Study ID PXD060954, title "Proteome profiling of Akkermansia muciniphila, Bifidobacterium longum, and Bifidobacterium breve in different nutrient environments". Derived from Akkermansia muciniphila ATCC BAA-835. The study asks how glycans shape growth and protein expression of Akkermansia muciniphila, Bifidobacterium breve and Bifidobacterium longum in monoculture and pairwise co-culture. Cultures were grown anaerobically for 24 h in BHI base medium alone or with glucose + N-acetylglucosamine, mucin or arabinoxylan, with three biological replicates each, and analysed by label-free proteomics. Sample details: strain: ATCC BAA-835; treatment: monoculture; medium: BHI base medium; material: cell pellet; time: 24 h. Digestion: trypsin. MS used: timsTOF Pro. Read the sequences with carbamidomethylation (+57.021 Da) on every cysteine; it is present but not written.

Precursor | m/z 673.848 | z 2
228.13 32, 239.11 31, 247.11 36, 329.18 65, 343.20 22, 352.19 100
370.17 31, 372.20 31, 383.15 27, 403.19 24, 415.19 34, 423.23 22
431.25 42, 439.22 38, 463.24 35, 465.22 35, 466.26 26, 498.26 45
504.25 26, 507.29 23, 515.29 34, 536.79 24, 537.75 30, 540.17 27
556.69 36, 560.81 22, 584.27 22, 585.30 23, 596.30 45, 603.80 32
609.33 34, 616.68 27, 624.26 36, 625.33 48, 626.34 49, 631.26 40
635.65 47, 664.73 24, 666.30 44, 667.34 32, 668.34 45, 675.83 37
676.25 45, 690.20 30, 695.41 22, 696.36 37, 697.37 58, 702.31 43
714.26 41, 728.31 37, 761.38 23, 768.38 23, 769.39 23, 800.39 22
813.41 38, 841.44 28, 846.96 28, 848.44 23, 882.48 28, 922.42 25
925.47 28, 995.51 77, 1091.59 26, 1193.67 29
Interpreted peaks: y2+ = 239.11, y3+ = 352.19, b2+ = 228.13, b3+ = 329.18, b6+ = 625.33, b7+ = 696.36, b10+ = 995.51
Peptide: NITPQAADIALGY
Estimated probability: 0.99
Elemental formula: C60H95N15O20 | Share of listed intensity explained: 18% | Bonds covered: 6 of 12 | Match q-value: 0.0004 | Protein: Methylmalonyl-CoA carboxytransferase (Amuc_2034, B2UP73) | Observed mass: 1345.681 Da | Cleavage: one end was not made by the enzyme | Order not shown by the fragments: N1-I2, P4-A6, D8-A10, G12-Y13